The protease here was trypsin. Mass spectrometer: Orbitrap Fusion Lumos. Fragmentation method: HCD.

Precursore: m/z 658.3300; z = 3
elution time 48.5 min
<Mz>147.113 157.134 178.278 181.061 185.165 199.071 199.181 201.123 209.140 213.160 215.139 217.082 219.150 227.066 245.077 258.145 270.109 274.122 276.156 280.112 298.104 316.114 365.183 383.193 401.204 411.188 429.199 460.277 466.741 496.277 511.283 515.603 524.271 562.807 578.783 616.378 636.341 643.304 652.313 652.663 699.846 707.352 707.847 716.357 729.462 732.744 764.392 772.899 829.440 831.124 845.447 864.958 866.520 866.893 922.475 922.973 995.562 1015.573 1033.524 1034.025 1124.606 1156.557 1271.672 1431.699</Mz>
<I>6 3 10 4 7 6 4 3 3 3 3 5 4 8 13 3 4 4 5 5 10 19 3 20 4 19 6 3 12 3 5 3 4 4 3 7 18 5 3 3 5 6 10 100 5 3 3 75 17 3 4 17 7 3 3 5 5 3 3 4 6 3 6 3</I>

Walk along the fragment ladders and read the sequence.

The 3+ precursor at m/z 658.3300 corresponds to a neutral mass of 1971.968 Da.

The y series goes from the C-terminus, and its starting value is water plus a proton (19.018):
y1 147.113: +128.095 = K
y2 276.156: +129.043 = E
y4 460.277: +184.121 = perhaps A + L/I (order unknown)
y5 616.378: +156.101 = R
y6 729.462: +113.084 = L/I
y7 866.520: +137.058 = H
y8 995.562: +129.042 = E
y9 1124.606: +129.044 = E
y10 1271.672: +147.066 = F
y11 1431.699: +160.027 = C(+57.02)
The whole peptide (MH+) lies 541.28 above the last y ion, matching residues left unassigned

b ladder from the N-terminus, baseline proton = 1.007:
b2 245.077: +244.070 = perhaps D + E, or M(+15.99) + P (order unknown)
b3 316.114: +71.037 = A
b4 429.199: +113.085 = L/I

Between the cleavages of b 429.199 and y 1431.699, by the precursor mass: 113.08 = L/I

What the steps support is <gap 244.070>ALLC[Carbamidomethyl]FEEHLR<gap 184.121>EK; they leave the rest open. L stands for leucine or isoleucine, which have the same mass.

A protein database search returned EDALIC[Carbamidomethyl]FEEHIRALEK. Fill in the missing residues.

Gap 244.070 -> ED (244.070)
Gap 184.121 -> AL (184.121)
Total: 1971.972 Da calculated, 1971.968 Da from the precursor.

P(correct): 99%
Labelled peaks: 147.113 -> y1, 276.156 -> y2, 460.277 -> y4, 616.378 -> y5, 729.462 -> y6, 866.520 -> y7, 995.562 -> y8, 1124.606 -> y9, 562.807 -> y9²⁺, 1271.672 -> y10, 636.341 -> y10²⁺, 1431.699 -> y11, 716.357 -> y11²⁺, 772.899 -> y12²⁺, 829.440 -> y13²⁺, 864.958 -> y14²⁺, 922.475 -> y15²⁺, 245.077 -> b2, 316.114 -> b3, 429.199 -> b4, 258.145 -> y2-H2O, 707.352 -> y11-H2O²⁺, 707.847 -> y11-NH3²⁺, 764.392 -> y12-NH3²⁺, 227.066 -> b2-H2O, 298.104 -> b3-H2O, 411.188 -> b4-H2O, 524.271 -> b5-H2O, 217.082 -> a2, 401.204 -> a4, 652.663 -> parent-NH3³⁺, 274.122 -> internal IC[Carbamidomethyl], 922.973 -> y15²⁺ isotope